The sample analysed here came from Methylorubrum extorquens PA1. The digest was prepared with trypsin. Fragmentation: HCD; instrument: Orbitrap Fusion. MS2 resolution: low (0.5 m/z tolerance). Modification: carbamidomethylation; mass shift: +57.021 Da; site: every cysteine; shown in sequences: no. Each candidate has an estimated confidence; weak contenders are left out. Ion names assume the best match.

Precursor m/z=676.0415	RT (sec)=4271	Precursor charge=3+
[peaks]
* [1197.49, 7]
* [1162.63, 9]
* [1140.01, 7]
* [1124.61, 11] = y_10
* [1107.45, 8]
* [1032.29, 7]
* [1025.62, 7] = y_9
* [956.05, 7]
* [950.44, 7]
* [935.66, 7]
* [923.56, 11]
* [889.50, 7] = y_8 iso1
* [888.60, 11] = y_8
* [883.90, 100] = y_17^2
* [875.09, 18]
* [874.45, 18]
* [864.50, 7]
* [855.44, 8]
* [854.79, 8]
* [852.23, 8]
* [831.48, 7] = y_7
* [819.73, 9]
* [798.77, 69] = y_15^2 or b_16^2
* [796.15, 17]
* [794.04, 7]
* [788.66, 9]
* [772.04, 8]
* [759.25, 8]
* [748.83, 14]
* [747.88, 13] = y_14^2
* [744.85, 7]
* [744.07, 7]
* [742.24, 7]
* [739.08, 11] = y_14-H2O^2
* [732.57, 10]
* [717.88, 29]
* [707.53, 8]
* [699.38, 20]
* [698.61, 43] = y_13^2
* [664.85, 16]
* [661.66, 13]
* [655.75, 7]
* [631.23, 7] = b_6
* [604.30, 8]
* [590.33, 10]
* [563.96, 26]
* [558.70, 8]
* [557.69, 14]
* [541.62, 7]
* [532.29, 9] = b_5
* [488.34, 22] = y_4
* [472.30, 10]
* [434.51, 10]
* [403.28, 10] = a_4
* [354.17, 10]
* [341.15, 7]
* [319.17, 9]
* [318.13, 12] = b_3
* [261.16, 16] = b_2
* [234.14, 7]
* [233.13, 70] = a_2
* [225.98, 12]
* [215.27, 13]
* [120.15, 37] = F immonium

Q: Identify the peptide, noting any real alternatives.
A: FLGLTVGTIVHGLDDGQRK
Confidence: secure
Could also be: none

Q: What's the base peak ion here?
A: Peak at m/z 883.90, assigned y_17^2: the last 17 residues (GLTVGTIVHGLDDGQRK), charge 2+.

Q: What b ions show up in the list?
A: b2, b3, b5 and b6.

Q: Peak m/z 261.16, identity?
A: What appears at m/z 261.16 is b_2, namely the first 2 residues (FL), charge 1+.

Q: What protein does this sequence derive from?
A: Protein translocase subunit SecA (secA, B7KUB4), residues 149 to 167.